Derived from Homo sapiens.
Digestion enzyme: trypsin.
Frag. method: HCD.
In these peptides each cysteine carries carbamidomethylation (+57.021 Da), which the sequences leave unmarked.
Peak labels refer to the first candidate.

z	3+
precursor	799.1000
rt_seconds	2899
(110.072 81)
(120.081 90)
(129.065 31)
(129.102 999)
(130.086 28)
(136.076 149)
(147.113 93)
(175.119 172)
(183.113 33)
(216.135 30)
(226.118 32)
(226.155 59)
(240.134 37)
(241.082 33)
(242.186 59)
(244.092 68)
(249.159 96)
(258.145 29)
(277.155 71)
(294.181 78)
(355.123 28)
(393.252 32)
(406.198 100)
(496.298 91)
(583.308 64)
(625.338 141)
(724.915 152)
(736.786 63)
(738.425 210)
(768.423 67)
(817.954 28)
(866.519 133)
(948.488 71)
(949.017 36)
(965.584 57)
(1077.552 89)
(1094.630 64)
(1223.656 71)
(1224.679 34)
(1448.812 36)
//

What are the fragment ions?
Imm-H at 110.07, Imm-F at 120.08, y1 at 175.12, internal PK at 226.16, internal KE-H2O at 240.13, b2 at 242.19, internal EN at 244.09, internal KE at 258.15, y4 at 496.30, internal PKEEV at 583.31, y5 at 625.34, y12²⁺ at 724.92, y6 at 738.43, y13²⁺ at 768.42, y14²⁺ at 817.95, y7 at 866.52, y8 at 965.58, y18²⁺ at 1077.55, y9 at 1094.63, y10 at 1223.66, y12 at 1448.81

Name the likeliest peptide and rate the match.
IKEENFVSPKEEVKLEAHIR
Estimated confidence: very likely

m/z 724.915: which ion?
That peak, m/z 724.915, is y12²⁺: the last 12 residues (PKEEVKLEAHIR), charge 2+.

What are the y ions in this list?
y1, y4, y5, y6, y7, y8, y9, y10, y12, y13, y14 and y18.

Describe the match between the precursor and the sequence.
Since the calculated m/z is 799.1042, the error works out to -5.2 ppm.